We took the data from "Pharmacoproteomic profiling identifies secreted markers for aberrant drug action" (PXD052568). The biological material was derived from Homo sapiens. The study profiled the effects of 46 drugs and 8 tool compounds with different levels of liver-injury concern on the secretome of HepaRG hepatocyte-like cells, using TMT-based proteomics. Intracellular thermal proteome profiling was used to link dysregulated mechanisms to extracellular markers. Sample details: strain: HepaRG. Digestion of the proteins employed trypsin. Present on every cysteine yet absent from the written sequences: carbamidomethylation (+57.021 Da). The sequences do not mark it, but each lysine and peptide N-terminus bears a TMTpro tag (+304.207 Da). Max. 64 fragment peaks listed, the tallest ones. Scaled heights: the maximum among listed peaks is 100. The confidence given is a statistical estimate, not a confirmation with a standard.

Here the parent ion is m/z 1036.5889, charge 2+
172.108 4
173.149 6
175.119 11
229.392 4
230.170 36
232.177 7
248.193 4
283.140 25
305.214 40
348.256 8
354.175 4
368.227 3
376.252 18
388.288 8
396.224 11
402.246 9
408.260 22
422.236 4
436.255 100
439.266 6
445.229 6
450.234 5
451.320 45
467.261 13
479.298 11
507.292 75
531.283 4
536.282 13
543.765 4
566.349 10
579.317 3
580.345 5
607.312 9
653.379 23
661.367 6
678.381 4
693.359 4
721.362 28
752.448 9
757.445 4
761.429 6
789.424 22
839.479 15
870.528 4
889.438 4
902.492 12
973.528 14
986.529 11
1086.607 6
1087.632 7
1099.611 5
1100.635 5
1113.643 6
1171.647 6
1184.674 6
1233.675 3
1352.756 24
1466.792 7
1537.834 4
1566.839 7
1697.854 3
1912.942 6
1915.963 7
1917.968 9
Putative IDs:
* MAPGQLALFSVSDK (99%)
Theoretical neutral mass: 2071.1633 Da; Precursor error: -0.0 ppm; Protein's organism: Homo sapiens; Measured neutral mass: 2071.163 Da; Order not fixed by the main ion series: P3-G4, L6-F9
Peak assignments: 283.140 is PGQ internal | 305.214 is intact tag | 354.175 is APGQ internal | 396.224 is PGQL internal | 408.260 is a1 | 436.255 is b1 | 451.320 is y1 | 467.261 is PGQLA internal | 479.298 is a2 | 507.292 is b2 | 566.349 is y2 | 580.345 is PGQLAL internal | 653.379 is y3 | 661.367 is b4 | 752.448 is y4 | 761.429 is a5 | 789.424 is b5 | 839.479 is y5